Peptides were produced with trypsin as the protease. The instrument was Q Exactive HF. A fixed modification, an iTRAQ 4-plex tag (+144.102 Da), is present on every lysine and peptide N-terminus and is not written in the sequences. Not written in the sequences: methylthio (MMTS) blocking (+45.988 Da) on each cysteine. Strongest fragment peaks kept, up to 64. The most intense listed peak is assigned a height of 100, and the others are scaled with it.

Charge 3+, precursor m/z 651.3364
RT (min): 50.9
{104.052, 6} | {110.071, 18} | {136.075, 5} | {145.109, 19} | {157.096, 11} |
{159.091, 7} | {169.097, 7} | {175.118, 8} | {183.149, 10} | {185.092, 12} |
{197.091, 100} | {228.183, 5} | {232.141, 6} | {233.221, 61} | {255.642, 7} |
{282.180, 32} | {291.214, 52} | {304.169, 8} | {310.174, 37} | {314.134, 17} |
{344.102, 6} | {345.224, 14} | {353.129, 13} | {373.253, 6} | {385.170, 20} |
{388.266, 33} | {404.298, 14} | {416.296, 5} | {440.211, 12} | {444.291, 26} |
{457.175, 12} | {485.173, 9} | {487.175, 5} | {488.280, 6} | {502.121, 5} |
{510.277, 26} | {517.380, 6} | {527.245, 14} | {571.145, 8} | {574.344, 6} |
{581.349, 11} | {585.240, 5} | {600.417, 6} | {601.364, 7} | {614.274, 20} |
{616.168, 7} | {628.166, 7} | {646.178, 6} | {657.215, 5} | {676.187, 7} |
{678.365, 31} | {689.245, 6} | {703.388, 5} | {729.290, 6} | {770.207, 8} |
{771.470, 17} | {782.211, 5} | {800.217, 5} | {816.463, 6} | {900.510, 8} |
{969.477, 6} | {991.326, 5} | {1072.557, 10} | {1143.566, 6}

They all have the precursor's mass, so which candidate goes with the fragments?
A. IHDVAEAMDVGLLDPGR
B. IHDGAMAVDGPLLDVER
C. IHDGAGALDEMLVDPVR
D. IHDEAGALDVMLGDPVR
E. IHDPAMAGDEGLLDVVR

Pick E, IHDPAMAGDEGLLDVVR. Matched b and y ions by option: 6 for A, 3 for B, 3 for C, 3 for D and 11 for E.

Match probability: 99%
Peak identities:
678.365 b5
510.277 b3
145.109 tag ion
110.071 immonium H
771.470 y7
1072.557 y10
900.510 y8
304.169 b4(2+)
175.118 y1
601.364 y5
255.642 b3(2+)
104.052 immonium M
488.280 y4
373.253 y3